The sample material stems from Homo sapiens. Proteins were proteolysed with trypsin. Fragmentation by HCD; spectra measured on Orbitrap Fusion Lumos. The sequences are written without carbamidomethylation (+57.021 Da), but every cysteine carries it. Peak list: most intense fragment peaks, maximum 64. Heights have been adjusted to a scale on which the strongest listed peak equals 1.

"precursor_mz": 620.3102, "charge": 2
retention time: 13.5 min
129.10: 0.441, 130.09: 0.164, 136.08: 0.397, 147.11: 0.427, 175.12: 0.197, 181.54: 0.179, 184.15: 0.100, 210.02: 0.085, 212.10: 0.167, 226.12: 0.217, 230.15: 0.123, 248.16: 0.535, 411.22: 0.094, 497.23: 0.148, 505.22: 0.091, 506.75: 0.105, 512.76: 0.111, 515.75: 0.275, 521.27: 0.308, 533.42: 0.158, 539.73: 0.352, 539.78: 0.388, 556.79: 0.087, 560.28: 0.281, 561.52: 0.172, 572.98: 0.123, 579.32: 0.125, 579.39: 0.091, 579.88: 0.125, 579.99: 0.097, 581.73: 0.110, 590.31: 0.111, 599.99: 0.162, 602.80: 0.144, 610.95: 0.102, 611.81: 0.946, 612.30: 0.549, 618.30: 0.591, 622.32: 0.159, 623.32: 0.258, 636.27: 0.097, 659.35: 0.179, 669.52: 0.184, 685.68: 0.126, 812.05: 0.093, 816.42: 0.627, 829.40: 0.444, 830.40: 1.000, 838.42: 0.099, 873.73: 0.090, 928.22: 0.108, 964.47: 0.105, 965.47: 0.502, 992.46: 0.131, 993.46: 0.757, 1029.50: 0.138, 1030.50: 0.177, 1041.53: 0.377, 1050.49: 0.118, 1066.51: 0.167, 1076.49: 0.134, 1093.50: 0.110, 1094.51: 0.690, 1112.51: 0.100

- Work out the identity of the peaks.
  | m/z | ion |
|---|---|
| 147.11 | y1 |
| 248.16 | y2 |
| 411.22 | y3 |
| 622.32 | y5 |
| 505.22 | b4 |
| 618.30 | b5 |
| 829.40 | b7 |
| 992.46 | b8 |
| 1093.50 | b9 |
| 129.10 | y1-18 |
| 130.09 | y1-17 |
| 230.15 | y2-18 |
| 590.31 | a5 |
| 964.47 | a8 |
| 136.08 | immonium Y |

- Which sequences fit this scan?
  - RSCTLPNYTK (99%)

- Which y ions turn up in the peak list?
  y1, y2, y3 and y5.